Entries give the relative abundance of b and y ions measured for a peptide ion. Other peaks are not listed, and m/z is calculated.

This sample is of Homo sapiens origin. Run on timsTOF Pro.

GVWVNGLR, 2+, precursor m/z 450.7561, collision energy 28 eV
345.224 26 y3
442.245 17 b4
459.267 27 y4
558.336 81 y5
744.415 100 y6

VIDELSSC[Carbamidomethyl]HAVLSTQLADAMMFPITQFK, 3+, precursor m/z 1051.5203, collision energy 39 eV
422.240 63 y3
523.287 58 y4
556.756 73 b10^2
606.290 52 b11^2
636.372 61 y5
706.348 100 b13^2
733.424 96 y6
820.901 76 b15^2
871.436 58 y15^2
877.443 78 b16^2
880.493 83 y7
970.475 42 b18^2
971.494 22 y17^2
1005.994 83 b19^2
1011.533 59 y8
1071.514 65 b20^2
1112.504 50 b10
1142.574 42 y9
1210.568 22 b22^2
1211.573 32 b11
1213.611 41 y10
1292.124 58 y23^2
1324.657 48 b12
1328.638 53 y11

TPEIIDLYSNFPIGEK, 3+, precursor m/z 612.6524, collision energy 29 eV
333.177 42 y3
446.261 44 y4
543.314 60 y5
554.318 51 b5
669.345 33 b6
690.382 47 y6
754.903 5 y13^2
782.429 100 b7
804.425 44 y7
891.457 77 y8
945.493 27 b8
1054.520 56 y9

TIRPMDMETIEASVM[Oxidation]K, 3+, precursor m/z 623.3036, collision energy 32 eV
215.139 100 b2
294.148 77 y2
357.684 58 b6^2
393.217 68 y3
480.249 64 y4
538.249 74 b9^2
551.286 58 y5
594.791 60 b10^2
680.328 78 y6
694.831 51 b12^2
714.360 68 b6
793.412 30 y7
845.401 56 b7
894.460 30 y8
974.443 64 b8
1075.491 30 b9
1188.575 37 b10
1317.618 63 b11

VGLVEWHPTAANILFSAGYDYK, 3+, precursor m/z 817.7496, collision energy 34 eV
270.181 19 b3
310.176 25 y2
369.250 23 b4
425.203 30 y3
475.716 35 y8^2
498.292 16 b5
581.306 47 b11^2
588.266 43 y4
638.328 70 b12^2
645.288 56 y5
694.870 27 b13^2
716.325 73 y6
716.859 34 y13^2
751.412 27 b14^2
803.357 84 y7
815.909 27 y15^2
821.430 31 b7
824.946 29 b15^2
868.462 42 b16^2
903.981 36 b17^2
950.425 100 y8
977.478 35 y17^2
1042.000 24 y18^2
1063.510 71 y9
1090.568 29 b10
1091.534 24 y19^2
1148.076 3 y20^2
1161.605 19 b11
1176.587 30 y21^2
1176.594 21 y10
1275.648 22 b12
1290.636 32 y11
1361.674 12 y12
1388.732 17 b13

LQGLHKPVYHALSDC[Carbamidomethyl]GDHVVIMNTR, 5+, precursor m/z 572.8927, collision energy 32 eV
299.171 65 b3
390.210 41 y3
521.250 38 y4
549.314 41 b5
587.330 53 b10^2
622.849 36 b11^2
634.334 58 y5
677.409 36 b6
733.403 37 y6
832.471 100 y7
844.398 46 y15^2
946.460 10 b17^2
969.530 33 y8
994.459 63 y17^2